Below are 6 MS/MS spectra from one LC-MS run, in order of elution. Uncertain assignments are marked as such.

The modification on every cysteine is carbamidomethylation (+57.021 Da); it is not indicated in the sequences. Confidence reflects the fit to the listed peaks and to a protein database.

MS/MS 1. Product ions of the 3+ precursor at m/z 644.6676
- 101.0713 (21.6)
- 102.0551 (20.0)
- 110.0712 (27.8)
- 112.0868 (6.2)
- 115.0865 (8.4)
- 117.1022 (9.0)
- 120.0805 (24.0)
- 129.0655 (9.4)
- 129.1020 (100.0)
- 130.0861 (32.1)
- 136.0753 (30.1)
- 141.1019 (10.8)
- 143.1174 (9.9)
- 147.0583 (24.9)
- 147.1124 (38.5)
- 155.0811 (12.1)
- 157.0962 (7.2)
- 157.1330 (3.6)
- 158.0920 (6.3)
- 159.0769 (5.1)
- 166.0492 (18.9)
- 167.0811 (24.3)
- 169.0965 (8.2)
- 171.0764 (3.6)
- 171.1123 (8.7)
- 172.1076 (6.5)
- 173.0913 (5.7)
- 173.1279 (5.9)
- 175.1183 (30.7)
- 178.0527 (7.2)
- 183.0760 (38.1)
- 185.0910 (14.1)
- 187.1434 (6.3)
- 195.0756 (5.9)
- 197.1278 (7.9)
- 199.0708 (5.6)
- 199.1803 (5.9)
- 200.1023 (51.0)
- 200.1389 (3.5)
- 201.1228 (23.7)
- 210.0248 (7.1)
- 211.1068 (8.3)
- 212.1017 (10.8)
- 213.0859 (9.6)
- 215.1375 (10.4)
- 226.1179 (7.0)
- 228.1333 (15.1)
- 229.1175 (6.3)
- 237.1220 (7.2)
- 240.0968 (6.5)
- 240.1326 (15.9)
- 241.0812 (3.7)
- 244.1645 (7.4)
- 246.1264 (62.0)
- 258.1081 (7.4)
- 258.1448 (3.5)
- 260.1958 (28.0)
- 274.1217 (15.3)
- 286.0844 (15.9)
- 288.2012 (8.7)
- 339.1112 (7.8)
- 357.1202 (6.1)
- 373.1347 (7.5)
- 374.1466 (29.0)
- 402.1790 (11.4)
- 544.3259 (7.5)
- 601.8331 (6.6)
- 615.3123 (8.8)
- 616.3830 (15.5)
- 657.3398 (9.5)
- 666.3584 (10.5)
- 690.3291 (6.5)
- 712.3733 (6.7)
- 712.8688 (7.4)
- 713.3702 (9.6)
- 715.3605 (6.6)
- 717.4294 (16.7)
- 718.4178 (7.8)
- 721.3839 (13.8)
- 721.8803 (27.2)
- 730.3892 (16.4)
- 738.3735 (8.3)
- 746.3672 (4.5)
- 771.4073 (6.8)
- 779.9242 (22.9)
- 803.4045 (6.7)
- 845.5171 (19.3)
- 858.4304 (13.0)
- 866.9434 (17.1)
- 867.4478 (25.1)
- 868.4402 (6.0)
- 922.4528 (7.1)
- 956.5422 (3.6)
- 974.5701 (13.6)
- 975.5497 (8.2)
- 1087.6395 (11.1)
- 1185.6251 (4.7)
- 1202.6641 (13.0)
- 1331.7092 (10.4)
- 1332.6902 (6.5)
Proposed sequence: (carb)-AQMVQEDLEKTRAELK
Certainty: 99%
Monoisotopic mass: 1930.9782 Da
Explained intensity: 37%
Backbone bonds with an ion: 11 of 15
Source protein: Moesin (MSN, P26038)
Stretches of unproven order: A1-M3, R12-E14
Labelled peaks: 129.1020 y1-H2O+ | 147.1124 y1+ | 130.0861 y1-NH3+ | 374.1466 b3+ | 260.1958 y2+ | 721.8803 y12-NH3++ | 779.9242 y13++ | 101.0713 imm Q | 102.0551 imm E | 845.5171 y7+ | 717.4294 y6+ | 730.3892 y12++ | 616.3830 y5+ | 721.3839 y12-H2O++ | 974.5701 y8+ | 1202.6641 y10+ | 1087.6395 y9+ | 666.3584 y11++ | 1331.7092 y11+ | 373.1347 int QED | 544.3259 y9++ | 771.4073 y13-NH3++ | 601.8331 y10++ | 112.0868 imm R-NH3 | 357.1202 b3-NH3+ | 1185.6251 y10-NH3+ | 956.5422 y8-H2O+

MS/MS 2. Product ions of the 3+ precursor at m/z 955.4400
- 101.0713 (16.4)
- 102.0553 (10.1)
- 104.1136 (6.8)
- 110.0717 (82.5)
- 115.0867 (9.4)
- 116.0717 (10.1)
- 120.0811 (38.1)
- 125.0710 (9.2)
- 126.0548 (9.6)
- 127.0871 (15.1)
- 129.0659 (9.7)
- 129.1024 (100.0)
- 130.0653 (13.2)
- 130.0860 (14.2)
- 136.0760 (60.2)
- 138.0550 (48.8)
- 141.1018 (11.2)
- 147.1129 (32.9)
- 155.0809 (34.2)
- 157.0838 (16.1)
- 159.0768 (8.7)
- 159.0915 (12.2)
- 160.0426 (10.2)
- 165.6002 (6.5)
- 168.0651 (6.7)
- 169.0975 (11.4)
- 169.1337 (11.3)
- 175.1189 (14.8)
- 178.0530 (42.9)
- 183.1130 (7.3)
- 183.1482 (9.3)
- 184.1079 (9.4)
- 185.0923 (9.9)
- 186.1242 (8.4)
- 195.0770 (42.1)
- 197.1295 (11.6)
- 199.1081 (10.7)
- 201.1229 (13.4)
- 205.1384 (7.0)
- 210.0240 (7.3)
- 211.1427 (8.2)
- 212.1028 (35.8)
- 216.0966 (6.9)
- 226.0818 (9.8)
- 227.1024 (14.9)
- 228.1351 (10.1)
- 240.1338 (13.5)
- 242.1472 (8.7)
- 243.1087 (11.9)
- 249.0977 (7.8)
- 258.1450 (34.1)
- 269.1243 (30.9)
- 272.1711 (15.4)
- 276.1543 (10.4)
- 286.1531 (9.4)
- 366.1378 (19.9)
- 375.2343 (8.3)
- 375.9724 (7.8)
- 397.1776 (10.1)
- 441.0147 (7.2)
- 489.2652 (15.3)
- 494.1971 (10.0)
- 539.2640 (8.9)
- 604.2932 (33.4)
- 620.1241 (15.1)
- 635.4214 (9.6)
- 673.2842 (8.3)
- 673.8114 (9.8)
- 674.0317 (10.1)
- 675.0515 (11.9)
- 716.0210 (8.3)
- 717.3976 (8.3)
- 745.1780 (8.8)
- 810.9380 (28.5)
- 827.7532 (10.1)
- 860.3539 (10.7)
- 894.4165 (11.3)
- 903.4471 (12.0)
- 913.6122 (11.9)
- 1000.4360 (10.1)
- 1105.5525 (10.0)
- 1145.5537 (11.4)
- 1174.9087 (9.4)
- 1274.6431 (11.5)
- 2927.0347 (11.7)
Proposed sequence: NPGNQAAYEHFETMKNQWIDNVEK with an M+1 precursor
Certainty: 55%
Alternative assignments: NPGNQAAYEHFETMKN(deam)QWIDNVEK, probability 15%; NPGNQAAYEHFETMKNQ(deam)WIDNVEK, probability 10%; NPGNQ(deam)AAYEHFETMKNQWIDNVEK, probability 5%
Source protein: Vinculin (VCL, P18206)
Labelled peaks for the first candidate: 129.1024 y1-H2O+ | 110.0717 imm H | 136.0760 imm Y | 195.0770 b2-NH3+ | 120.0811 imm F | 212.1028 b2+ | 258.1450 y2-H2O+ | 604.2932 y5+ | 147.1129 y1+ | 269.1243 b3+ | 366.1378 b4-NH3+ | 101.0713 imm Q | 489.2652 y4+ | 130.0860 y1-NH3+ | 159.0915 imm W | 903.4471 y7+ | 1145.5537 y9+ | 276.1543 y2+ | 102.0553 imm E | 494.1971 b5-NH3+ | 184.1079 a2+

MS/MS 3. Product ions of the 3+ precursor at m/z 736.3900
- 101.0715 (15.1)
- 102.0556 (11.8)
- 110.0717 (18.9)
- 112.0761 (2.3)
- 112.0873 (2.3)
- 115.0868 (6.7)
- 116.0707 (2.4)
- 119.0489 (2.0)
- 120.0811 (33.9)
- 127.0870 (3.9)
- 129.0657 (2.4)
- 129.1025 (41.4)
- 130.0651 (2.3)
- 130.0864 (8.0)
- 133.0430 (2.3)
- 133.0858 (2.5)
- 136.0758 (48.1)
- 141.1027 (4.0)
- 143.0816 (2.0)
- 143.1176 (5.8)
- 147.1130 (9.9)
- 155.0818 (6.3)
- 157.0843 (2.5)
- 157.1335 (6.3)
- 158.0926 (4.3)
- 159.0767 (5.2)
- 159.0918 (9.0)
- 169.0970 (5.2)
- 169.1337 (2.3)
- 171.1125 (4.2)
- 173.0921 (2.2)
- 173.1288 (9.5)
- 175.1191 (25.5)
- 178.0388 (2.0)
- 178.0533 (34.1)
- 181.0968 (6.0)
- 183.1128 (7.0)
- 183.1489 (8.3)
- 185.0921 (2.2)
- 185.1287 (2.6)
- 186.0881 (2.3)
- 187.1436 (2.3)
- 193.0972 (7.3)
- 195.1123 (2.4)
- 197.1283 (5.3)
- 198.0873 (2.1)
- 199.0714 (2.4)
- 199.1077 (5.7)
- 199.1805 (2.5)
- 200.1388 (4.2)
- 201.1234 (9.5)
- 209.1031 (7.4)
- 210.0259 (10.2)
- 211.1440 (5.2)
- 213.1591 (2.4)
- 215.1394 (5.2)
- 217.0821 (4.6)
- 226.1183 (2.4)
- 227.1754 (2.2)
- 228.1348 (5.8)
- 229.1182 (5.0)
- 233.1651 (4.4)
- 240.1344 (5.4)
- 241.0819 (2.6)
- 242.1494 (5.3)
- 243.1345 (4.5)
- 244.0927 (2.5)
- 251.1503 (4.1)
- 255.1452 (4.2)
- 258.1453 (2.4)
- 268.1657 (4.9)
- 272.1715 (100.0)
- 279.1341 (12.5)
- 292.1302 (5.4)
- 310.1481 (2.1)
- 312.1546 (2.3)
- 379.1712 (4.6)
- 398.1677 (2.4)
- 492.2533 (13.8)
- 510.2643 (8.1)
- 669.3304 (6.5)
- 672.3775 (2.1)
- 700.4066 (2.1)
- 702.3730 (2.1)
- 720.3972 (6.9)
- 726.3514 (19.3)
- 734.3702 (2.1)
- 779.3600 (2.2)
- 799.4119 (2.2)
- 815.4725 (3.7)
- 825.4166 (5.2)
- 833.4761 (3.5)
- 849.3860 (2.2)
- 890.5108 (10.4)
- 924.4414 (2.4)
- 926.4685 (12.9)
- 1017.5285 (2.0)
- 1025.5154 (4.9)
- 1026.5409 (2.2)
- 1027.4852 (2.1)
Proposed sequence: AHTSIPLLGYQVTVGPQGDPR with an M+1 precursor
Certainty: 65%
Alternative assignments: AHTSIPLLGYQ(deam)VTVGPQGDPR, probability 25%
The extra dalton could be deamidation or an isotope peak.
Source protein: FYVE, RhoGEF and PH domain-containing protein 2 (FGD2, Q7Z6J4)
Labelled peaks for the first candidate: 272.1715 y2+ | 136.0758 imm Y | 175.1191 y1+ | 726.3514 y7+ | 110.0717 imm H | 101.0715 imm Q | 492.2533 b5-H2O+ | 926.4685 y9+ | 890.5108 b9+ | 173.1288 int SI-CO | 201.1234 int SI | 183.1489 int IP-CO | 510.2643 b5+ | 209.1031 b2+ | 183.1128 int SI-H2O | 720.3972 b7+ | 669.3304 y6+ | 155.0818 int GP | 228.1348 int QV | 143.1176 int LG-CO | 240.1344 int TVG-H2O | 292.1302 int YQ | 211.1440 int IP | 825.4166 y8+ | 379.1712 b4-H2O+ | 158.0926 y1-NH3+ | 171.1125 int LG | 200.1388 int QV-CO | 255.1452 y2-NH3+ | 127.0870 int GP-CO | 815.4725 b8-H2O+ | 833.4761 b8+ | 199.1805 int LL-CO | 258.1453 int TVG | 226.1183 int PQ | 398.1677 int PQGD | 112.0873 imm R-NH3 | 186.0881 int QG | 227.1754 int LL | 310.1481 b3+

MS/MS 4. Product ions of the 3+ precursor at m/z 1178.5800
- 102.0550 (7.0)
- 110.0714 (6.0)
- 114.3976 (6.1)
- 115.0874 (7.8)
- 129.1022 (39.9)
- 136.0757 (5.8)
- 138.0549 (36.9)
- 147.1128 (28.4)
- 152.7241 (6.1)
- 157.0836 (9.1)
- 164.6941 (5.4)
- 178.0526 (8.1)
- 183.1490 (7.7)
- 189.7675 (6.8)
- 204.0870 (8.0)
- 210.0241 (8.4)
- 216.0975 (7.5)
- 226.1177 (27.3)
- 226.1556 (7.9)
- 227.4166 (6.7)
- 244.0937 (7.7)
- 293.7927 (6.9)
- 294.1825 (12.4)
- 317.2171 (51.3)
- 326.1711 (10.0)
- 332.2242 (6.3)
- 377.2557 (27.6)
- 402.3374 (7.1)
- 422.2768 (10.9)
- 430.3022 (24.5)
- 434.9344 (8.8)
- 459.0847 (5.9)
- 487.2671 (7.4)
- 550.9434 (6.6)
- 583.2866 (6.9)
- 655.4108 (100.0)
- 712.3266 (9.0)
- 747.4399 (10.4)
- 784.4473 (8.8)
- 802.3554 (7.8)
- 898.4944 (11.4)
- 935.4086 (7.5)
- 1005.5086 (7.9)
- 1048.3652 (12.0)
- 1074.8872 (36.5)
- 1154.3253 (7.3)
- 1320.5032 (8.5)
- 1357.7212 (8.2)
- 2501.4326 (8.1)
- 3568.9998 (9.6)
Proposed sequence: KPPVPLDWAEVQSQGEETNASDQQNEPQLGLK with an M+1 precursor
Certainty: 85%
Monoisotopic mass: 3531.7118 Da
Explained intensity: 48%
Backbone bonds with an ion: 9 of 31
Source protein: SUMO-activating enzyme subunit 2 (UBA2, Q9UBT2)
Stretches of unproven order: K1-P2, P3-V4, P5-D7, W8-Q24, P27-Q28, G30-L31
Labelled peaks: 655.4108 y6+ | 317.2171 y3+ | 129.1022 y1-H2O+ | 147.1128 y1+ | 430.3022 y4+ | 294.1825 int PPV | 898.4944 y8+ | 422.2768 b4+ | 747.4399 b7+ | 326.1711 int PLD | 712.3266 int PLDWAE | 784.4473 y7+ | 226.1556 b2+ | 102.0550 imm E | 583.2866 int PLDWA

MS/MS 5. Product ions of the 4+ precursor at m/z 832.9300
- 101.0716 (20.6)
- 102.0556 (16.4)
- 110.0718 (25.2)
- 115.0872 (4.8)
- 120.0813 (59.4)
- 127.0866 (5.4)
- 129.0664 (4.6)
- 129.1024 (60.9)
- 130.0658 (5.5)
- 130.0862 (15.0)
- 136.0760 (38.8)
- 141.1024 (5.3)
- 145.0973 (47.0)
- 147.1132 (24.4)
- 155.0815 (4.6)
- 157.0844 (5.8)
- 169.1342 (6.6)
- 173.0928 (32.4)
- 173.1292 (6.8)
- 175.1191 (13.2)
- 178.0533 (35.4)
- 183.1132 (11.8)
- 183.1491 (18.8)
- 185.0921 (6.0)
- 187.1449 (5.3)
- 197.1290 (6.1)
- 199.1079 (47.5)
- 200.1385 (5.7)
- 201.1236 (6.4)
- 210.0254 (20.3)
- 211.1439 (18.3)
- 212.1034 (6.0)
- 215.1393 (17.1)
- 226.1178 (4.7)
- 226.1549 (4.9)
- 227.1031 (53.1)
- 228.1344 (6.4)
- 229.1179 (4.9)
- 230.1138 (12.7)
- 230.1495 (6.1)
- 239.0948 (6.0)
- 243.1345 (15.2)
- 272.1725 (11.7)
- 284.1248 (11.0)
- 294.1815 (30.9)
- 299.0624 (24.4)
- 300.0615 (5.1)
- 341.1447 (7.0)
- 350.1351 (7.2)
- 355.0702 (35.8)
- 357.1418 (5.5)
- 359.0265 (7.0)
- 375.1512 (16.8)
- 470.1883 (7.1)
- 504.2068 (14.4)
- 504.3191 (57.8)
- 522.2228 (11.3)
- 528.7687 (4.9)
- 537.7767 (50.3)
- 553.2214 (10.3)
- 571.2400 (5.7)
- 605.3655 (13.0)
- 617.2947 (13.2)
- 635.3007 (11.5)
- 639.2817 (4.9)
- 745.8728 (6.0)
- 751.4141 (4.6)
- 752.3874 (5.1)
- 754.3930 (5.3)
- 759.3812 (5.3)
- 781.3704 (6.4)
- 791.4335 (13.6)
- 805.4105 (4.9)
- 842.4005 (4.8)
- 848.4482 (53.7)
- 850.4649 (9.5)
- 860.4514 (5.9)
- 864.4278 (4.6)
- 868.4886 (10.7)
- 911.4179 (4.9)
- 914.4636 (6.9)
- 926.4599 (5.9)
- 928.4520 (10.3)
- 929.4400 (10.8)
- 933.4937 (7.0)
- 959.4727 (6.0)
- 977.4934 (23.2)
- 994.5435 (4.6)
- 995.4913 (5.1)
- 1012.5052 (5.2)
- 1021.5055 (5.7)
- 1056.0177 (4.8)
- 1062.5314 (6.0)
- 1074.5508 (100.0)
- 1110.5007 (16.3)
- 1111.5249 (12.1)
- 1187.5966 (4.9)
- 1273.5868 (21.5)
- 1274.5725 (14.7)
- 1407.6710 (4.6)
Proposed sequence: TASDFITKMDYPKQTQVSVLPEGGETPLFK with an M+1 precursor
Certainty: 90%
Monoisotopic mass: 3326.6744 Da
Explained intensity: 71%
Backbone bonds with an ion: 18 of 29
Source protein: Gelsolin (GSN, P06396)
Stretches of unproven order: T1-A2, S3-D4, T7-M9, P12-T15, V17-S18, V19-L20, G24-E25, P27-L28
Labelled peaks: 1074.5508 y10+ | 129.1024 y1-H2O+ | 120.0813 imm F | 504.3191 y4+ | 848.4482 y8+ | 227.1031 int PE | 537.7767 y10++ | 199.1079 int TP | 145.0973 a2+ | 136.0760 imm Y | 173.0928 b2+ | 294.1815 y2+ | 147.1132 y1+ | 977.4934 y9+ | 1273.5868 b11+ | 101.0716 imm Q | 183.1491 int LP-CO | 211.1439 int LP | 215.1393 int IT | 375.1512 b4+ | 102.0556 imm E | 1110.5007 b10+ | 130.0862 y1-NH3+ | 504.2068 b5-H2O+ | 791.4335 y7+ | 617.2947 b6-H2O+ | 605.3655 y5+ | 230.1138 int QT | 635.3007 b6+ | 522.2228 b5+ | 284.1248 int PEG | 928.4520 b16++ | 350.1351 int SDF | 470.1883 int PEGGE | 341.1447 int PEGG | 228.1344 int QV | 230.1495 int TK | 197.1290 int IT-H2O | 1062.5314 b19-NH3++ | 212.1034 int QT-H2O | 959.4727 y9-H2O+ | 1021.5055 b18++ | 571.2400 int PEGGET | 200.1385 int QV-CO | 357.1418 b4-H2O+ | 187.1449 int IT-CO | 1012.5052 b18-H2O++ | 995.4913 b9+ | 226.1549 int PK | 528.7687 y10-H2O++ | 864.4278 b15++ | 155.0815 b2-H2O+

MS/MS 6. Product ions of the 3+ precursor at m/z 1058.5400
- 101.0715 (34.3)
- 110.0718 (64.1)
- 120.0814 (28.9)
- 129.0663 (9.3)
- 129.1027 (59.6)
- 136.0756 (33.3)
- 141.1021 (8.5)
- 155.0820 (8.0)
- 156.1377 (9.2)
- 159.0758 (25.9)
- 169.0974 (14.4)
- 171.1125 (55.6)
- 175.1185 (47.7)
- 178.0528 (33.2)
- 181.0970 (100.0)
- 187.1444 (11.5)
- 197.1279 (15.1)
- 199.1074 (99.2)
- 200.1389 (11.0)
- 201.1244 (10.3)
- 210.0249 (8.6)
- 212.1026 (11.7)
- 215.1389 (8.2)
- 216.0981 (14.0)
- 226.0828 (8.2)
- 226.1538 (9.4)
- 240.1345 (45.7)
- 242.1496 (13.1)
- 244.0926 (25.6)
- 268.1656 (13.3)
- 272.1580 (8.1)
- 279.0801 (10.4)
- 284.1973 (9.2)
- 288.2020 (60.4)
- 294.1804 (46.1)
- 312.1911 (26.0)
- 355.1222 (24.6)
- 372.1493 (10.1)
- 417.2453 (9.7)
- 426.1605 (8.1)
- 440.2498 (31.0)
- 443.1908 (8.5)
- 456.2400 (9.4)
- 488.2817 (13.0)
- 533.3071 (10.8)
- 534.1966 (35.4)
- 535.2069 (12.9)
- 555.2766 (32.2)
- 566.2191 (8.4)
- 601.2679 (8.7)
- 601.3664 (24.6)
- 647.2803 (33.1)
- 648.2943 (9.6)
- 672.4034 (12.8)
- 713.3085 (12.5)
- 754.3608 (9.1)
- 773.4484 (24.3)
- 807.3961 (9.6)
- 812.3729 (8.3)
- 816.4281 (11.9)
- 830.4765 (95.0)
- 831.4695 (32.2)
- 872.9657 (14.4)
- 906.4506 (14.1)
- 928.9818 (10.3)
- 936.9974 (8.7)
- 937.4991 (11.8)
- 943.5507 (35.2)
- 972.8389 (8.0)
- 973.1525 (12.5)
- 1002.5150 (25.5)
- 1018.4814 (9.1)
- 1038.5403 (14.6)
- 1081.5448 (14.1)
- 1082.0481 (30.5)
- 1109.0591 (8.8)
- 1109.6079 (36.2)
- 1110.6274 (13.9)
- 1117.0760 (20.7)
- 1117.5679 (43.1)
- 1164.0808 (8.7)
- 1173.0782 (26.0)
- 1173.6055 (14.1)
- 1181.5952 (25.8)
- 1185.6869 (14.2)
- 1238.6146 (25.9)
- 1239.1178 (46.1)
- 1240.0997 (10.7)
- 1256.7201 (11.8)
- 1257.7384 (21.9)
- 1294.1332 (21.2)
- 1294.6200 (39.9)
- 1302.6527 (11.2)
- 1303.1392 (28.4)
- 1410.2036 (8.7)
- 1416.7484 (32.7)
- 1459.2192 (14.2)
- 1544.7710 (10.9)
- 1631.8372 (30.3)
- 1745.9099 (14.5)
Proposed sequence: ASVPTIQDQ(deam)ASAMQLSQCAKNLGTALAELR
Certainty: 55%
Alternative assignments: ASVPTIQDQASAMQ(deam)LSQCAKNLGTALAELR, probability 20%; ASVPTIQDQASAMQLSQCAKNLGTALAELR with an M+1 precursor, probability 10%; ASVPTIQ(deam)DQASAMQLSQCAKNLGTALAELR, probability 10%
Source protein: Talin-1 (TLN1, Q9Y490)
Labelled peaks for the first candidate: 830.4765 y8+ | 288.2020 y2+ | 175.1185 y1+ | 1239.1178 y23++ | 294.1804 int PTI-H2O | 240.1345 b3-H2O+ | 1117.5679 y21++ iso1 | 1294.6200 y24-NH3++ | 943.5507 y9+ | 101.0715 imm Q | 1416.7484 y13+ | 555.2766 int PTIQD | 440.2498 int PTIQ | 1082.0481 y20++ iso1 | 1631.8372 y15+ | 1303.1392 y24++ | 1173.0782 y22-NH3++ | 312.1911 int PTI | 159.0758 b2+ | 1181.5952 y22++ | 1002.5150 y18++ | 601.3664 y5+ | 773.4484 y7+ | 1294.1332 y24-H2O++ | 1117.0760 y21++ | 872.9657 y16++ | 1185.6869 y11+ | 1081.5448 y20++ | 488.2817 y4+ | 672.4034 y6+ | 816.4281 y15++ | 1256.7201 y12+ | 937.4991 y17++ iso1 | 417.2453 y3+ | 456.2400 b5+ | 936.9974 y17++ | 1410.2036 y26++ | 272.1580 int LGT

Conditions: Taxon: Homo sapiens. Sample details: material: peripheral blood mononuclear cells; treatment: inflammatory stimulation; extract: cytoplasmic protein fraction; method: Q Exactive, shotgun LC-MS/MS. Digestion was done with trypsin. Fragmentation method: HCD.